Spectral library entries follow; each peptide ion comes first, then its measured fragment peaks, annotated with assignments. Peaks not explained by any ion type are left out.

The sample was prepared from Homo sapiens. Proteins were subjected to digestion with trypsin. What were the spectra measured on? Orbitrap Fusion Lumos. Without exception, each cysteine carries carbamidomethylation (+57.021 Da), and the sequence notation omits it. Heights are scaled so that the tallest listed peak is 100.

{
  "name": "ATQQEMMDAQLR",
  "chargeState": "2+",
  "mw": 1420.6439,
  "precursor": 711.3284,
  "productMz": [155.0812, 175.1185, 230.1133, 257.1242, 283.1395, 487.2993, 602.3260, 616.2825, 733.3664, 864.4064, 975.4319, 993.4482, 1103.4937, 1104.4838, 1121.5060, 1232.5397],
  "ab": [26, 20, 12, 16, 19, 62, 53, 32, 70, 94, 12, 100, 12, 30, 86, 16],
  "assignment": ["b2-H2O", "y1", "internal TQ", "internal QQ", "b3-H2O", "y4", "y5", "y10-H2O 2+", "y6", "y7", "y8-H2O", "y8", "y9-H2O", "y9-NH3", "y9", "y10-NH3"]
}
Assignment confidence: confident